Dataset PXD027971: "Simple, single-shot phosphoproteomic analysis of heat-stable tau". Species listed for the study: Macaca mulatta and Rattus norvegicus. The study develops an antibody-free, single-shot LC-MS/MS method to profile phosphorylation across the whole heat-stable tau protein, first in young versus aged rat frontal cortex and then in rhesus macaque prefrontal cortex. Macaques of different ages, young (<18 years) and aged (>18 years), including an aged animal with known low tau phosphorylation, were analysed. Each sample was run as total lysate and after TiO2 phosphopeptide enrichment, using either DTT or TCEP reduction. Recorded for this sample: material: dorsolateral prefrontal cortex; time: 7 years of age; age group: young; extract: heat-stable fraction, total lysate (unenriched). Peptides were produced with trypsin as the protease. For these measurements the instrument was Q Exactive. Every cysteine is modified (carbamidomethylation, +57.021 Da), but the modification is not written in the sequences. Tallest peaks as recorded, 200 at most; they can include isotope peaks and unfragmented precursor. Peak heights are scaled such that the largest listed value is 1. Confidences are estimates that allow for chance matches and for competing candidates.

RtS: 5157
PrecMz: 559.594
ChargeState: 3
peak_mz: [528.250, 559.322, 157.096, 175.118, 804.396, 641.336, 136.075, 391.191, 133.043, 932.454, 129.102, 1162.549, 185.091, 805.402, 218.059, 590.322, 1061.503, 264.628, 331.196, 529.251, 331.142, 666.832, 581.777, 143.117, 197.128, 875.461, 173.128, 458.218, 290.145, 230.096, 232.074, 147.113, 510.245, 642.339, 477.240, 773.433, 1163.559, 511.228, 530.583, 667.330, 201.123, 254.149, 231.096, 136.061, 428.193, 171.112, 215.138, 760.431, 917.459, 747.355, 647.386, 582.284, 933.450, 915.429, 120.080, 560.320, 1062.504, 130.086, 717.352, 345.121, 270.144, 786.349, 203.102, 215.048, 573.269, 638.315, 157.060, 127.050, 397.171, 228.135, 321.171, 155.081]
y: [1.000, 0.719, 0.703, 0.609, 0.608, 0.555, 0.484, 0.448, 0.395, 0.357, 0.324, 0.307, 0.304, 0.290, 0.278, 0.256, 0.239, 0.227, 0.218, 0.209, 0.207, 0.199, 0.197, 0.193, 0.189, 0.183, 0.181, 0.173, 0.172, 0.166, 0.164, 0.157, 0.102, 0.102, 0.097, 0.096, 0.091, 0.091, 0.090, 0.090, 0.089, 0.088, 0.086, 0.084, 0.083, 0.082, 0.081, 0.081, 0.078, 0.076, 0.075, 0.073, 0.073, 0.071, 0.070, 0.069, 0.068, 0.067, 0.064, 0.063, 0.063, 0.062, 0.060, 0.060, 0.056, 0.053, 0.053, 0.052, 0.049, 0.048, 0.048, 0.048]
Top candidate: SPCGLTEQYLHTDR
ID confidence: 0.99
PTMs: only the fixed ones
Formula: C70H109N21O25S
Calculated monoisotopic mass: 1675.7624 Da
Matched intensity: 72%
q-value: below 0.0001
Order taken from the database: none
Peak labels:
y1 175.118
y2 290.145
y3 391.191
y4 528.250
y4 2+ 264.628
y5 641.336
y5 2+ 321.171
y6 804.396
y7 932.454
y8 1061.503
y9 1162.549
y9 2+ 581.777
y10 2+ 638.315
y11 2+ 666.832
y13 3+ 530.583
b2 185.091
b3 345.121
y4-H2O 510.245
y4-NH3 511.228
y7-NH3 915.429
y7-NH3 2+ 458.218
y9-NH3 2+ 573.269
a2 157.096
int(GL-CO) 143.117
int(GL) 171.112
int(LT-H2O) 197.128
int(TE-CO) 203.102
int(LT) 215.138
int(CG) 218.059
int(TE) 231.096
int(CGL) 331.142
int(PCGL) 428.193
imm. C(cam) 133.043
imm. Y 136.075
y4 isotope 529.251
y9 2+ isotope 582.284
y5 isotope 642.339
y11 2+ isotope 667.330
y6 isotope 805.402
y7 isotope 933.450
y8 isotope 1062.504
y9 isotope 1163.559